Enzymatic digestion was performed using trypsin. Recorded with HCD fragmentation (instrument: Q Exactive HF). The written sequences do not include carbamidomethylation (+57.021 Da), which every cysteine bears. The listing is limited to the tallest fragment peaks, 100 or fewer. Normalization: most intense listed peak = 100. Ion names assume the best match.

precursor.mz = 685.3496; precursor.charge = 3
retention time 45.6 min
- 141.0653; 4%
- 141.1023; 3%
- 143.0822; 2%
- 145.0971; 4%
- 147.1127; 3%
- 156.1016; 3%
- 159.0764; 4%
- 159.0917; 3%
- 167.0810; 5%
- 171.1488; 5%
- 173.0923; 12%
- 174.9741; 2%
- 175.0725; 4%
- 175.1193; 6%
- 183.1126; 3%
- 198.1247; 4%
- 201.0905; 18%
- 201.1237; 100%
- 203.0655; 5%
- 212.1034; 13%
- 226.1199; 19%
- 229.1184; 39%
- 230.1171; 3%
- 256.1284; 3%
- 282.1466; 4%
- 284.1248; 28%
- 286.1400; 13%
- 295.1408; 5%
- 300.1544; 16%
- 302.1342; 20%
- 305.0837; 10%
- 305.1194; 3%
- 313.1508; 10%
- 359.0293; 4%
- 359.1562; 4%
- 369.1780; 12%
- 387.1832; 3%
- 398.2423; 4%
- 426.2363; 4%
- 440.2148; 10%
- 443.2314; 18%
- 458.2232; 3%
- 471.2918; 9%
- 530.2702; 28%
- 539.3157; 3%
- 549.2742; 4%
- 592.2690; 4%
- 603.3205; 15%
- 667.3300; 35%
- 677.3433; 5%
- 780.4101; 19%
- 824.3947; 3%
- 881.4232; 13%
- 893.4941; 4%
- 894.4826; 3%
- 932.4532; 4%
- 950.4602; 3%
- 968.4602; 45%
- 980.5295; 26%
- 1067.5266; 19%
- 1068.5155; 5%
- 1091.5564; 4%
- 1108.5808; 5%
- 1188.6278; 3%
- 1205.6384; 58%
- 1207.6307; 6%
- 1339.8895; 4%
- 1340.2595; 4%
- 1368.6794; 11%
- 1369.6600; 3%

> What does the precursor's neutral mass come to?
A neutral mass of 2053.027 Da follows from (m/z − 1.00728) × 3.

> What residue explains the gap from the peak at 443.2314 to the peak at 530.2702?
A residue mass of 87.0320, that of serine (S), matches the observed gap of 87.0388.

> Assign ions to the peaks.
141.07 = int(GT-H2O); 145.10 = int(TA-CO); 159.08 = int(GT); 173.09 = int(TA); 175.12 = y1; 198.12 = int(PQ-CO); 201.12 = a2; 212.10 = int(PN); 226.12 = int(PQ); 229.12 = b2; 282.15 = int(AEV-H2O); 284.12 = int(TAE-H2O); 286.14 = b3; 295.14 = int(PQS-H2O); 300.15 = int(AEV); 302.13 = int(TAE); 313.15 = int(PQS); 359.16 = int(GTAE); 369.18 = b4-H2O; 387.18 = b4; 426.24 = int(PQSL); 440.21 = b5-H2O; 443.23 = y4; 458.22 = b5; 530.27 = y5; 539.32 = int(PQSLI); 603.32 = y11++; 667.33 = y6; 780.41 = y7; 893.49 = y8; 980.53 = y9; 1091.56 = y10-NH3; 1108.58 = y10; 1188.63 = y11-NH3; 1205.64 = y11; 1368.68 = y12

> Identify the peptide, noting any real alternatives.
DLGTAEVYPQSLIHSPNGR 99%

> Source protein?
Coatomer subunit beta' (SMACR_03013, A0A8S8ZFS9), residues 345 to 363.

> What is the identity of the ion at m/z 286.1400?
The ion observed at m/z 286.1400 is b3. It represents the first 3 residues (DLG), charge 1+.

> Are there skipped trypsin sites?
No site was missed.